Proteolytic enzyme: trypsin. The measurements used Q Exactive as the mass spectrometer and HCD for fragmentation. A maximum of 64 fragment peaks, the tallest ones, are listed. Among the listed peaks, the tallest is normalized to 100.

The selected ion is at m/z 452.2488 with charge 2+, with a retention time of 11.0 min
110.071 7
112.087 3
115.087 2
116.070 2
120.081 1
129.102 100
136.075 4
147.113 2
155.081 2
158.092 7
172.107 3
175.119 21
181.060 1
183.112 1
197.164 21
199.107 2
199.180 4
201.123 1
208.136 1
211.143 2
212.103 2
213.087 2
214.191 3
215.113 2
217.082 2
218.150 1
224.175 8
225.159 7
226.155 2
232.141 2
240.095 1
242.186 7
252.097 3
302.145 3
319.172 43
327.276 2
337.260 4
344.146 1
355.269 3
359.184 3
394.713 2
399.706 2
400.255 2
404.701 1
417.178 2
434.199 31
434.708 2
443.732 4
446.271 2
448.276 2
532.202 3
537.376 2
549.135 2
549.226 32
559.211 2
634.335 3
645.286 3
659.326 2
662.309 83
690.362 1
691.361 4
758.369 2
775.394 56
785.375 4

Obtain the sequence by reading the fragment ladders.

The precursor is at m/z 452.2488, its charge is 2+, and its neutral mass is 902.483 Da.

y series, reading in from the C-terminus, initial value water plus a proton (19.018):
y1 175.119: +156.101 = R
y2 232.141: +57.022 = G
y3 319.172: +87.031 = S
y4 434.199: +115.027 = D
y5 549.226: +115.027 = D
y6 662.309: +113.083 = L/I
y7 775.394: +113.085 = L/I
MH+ exceeds the last y ion by 128.10, corresponding to K

b-ion series, N-terminus onward, starting at 1.007 (a proton):
b2 242.186: +241.179 = a gap (could be K + L/I, in either order)
b3 355.269: +113.083 = L/I

Matched peptide: KLIDDSGR. Calculated mass: 902.482 Da. The steps do not tell L from I, so the letters chosen there are not shown by the ladders.

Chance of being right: 99%
Interpreted peaks:
662.309,y6
775.394,y7
319.172,y3
549.226,y5
434.199,y4
175.119,y1
224.175,b2-18
225.159,b2-17
158.092,y1-17
242.186,b2
443.732,p-17(2+)
337.260,b3-18
355.269,b3
112.087,immonium R-17
302.145,y3-17
645.286,y6-17
532.202,y5-17
214.191,a2
327.276,a3
232.141,y2
215.113,y2-17
758.369,y7-17
344.146,int. IDD